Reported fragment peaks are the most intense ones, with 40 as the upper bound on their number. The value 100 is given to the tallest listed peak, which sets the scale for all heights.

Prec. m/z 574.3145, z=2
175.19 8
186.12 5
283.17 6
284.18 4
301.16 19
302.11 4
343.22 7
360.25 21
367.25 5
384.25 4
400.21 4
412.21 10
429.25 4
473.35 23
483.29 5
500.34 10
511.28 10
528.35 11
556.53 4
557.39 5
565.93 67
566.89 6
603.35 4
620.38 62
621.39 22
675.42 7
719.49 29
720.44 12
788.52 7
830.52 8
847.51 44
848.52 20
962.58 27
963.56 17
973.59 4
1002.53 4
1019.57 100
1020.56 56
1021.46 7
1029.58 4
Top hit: KGDQVFLGQR
Confidence: near certain, 99%
Modified residues: none
Formula: C50H82N16O15
Monoisotopic mass: 1146.6146 Da
Precursor error: -0.1 ppm
Explained intensity: 82%
Bonds covered: 8 of 9
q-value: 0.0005
Observed mass: 1146.614 Da
Stretches of unproven order: G8-Q9
Labelled peaks: 175.19 (y1); 186.12 (b2); 283.17 (b3-H2O); 301.16 (b3); 343.22 (y3-NH3); 360.25 (y3); 412.21 (b4-NH3); 429.25 (b4); 473.35 (y4); 500.34 (a5); 511.28 (b5-NH3); 528.35 (b5); 603.35 (y5-NH3); 620.38 (y5); 621.39 (y5+i); 675.42 (b6); 719.49 (y6); 720.44 (y6+i); 788.52 (b7); 830.52 (y7-NH3); 847.51 (y7); 848.52 (y7+i); 962.58 (y8); 963.56 (y8+i); 973.59 (b9); 1002.53 (y9-NH3); 1019.57 (y9); 1020.56 (y9+i)

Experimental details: An anaerobic enrichment culture dominated by Acetobacterium wieringae (with a minor Comamonas sp.) was grown on H2/bicarbonate with or without isoprene to find proteins involved in isoprene reduction to methylbutene. Label-free comparative metaproteomics of replicate cultures from both conditions was combined with metagenome-assembled genomes. Conditions of this sample: organism: enrichment culture (Acetobacterium wieringae and Comamonas sp.); material: cells; medium: H2/bicarbonate minimal medium; treatment: isoprene; time: 10 days. Peptides were produced with trypsin as the protease. Spectra were recorded on Orbitrap Fusion Lumos using HCD fragmentation. Low-resolution MS/MS; allow 0.5 m/z on fragment masses.